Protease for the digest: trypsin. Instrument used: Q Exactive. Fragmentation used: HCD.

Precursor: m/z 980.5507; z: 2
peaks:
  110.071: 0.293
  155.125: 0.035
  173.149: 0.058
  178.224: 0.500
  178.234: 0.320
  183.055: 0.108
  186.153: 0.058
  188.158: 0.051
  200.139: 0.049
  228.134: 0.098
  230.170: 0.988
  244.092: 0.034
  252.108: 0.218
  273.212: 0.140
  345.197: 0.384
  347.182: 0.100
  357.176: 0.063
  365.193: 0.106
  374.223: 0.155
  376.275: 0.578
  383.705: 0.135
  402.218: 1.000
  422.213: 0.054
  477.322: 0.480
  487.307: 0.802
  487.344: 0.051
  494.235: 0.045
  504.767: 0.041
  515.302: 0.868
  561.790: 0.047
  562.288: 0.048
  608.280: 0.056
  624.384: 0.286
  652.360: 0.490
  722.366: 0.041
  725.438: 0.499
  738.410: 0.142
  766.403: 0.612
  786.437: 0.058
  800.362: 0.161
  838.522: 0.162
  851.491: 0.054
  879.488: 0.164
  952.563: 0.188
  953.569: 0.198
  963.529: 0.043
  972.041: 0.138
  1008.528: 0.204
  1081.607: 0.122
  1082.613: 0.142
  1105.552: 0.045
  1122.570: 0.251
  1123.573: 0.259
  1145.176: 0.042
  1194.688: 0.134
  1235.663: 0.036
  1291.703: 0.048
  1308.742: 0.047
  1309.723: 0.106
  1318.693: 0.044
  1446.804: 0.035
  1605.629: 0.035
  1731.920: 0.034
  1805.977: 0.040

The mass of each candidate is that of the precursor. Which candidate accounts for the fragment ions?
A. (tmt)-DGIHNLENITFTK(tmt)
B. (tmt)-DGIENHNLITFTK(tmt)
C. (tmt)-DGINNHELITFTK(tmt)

A - (tmt)-DGIHNLENITFTK(tmt).

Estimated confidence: secure, 99%
Assigned peaks:
b2 402.218
intact tag 230.170
b3 515.302
a3 487.307
b5 766.403
y1 376.275
y4 725.438
b4 652.360
y2 477.322
b1 345.197
imm H 110.071
y3 624.384
b8 iso1 1123.573
b8 1122.570
HN internal 252.108
b7 1008.528
y6 iso1 953.569
y6 952.563
b6 879.488
y5 838.522
a2 374.223
a5 738.410
y7 iso1 1082.613
precursor-NH3++ 972.041
y8 1194.688
y7 1081.607
IHN internal 365.193
NL internal 228.134
NLE internal 357.176
GIHN internal 422.213
a6 851.491
NL-CO internal 200.139
b8++ iso1 562.288
y9-NH3 1291.703
b8++ 561.790
y9 1308.742
HNLE internal 494.235
b8-NH3 1105.552
b10-H2O 1318.693
b7++ 504.767
b9 1235.663
EN internal 244.092